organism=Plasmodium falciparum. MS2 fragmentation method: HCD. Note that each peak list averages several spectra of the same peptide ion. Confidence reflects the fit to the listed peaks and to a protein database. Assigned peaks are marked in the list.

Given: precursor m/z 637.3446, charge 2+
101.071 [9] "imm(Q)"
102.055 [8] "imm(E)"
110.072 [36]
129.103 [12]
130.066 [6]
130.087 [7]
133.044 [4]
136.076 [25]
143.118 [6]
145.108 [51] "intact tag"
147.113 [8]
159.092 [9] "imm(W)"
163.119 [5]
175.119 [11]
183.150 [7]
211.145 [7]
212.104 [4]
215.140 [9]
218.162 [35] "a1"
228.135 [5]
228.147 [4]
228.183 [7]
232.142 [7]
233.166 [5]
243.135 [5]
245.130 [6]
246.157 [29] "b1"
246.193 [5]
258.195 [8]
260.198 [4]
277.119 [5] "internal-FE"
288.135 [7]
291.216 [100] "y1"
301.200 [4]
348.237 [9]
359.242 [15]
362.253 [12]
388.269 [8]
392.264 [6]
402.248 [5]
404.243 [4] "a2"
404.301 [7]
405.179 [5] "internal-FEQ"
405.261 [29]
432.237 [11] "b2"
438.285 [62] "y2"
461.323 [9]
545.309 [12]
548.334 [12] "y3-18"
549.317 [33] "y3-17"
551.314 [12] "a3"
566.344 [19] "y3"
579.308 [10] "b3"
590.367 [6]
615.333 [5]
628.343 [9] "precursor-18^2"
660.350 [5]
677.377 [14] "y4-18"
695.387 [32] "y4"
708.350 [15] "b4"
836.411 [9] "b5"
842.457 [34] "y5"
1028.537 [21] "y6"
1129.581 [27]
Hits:
1. [iTRAQ4plex]-TWFEQFK[iTRAQ4plex] [secure, 99%]
Chemical formula: C57[13C]6H88N12[15N]2O14; Monoisotopic mass: 1272.6746 Da; Residues whose order the peaks leave open: none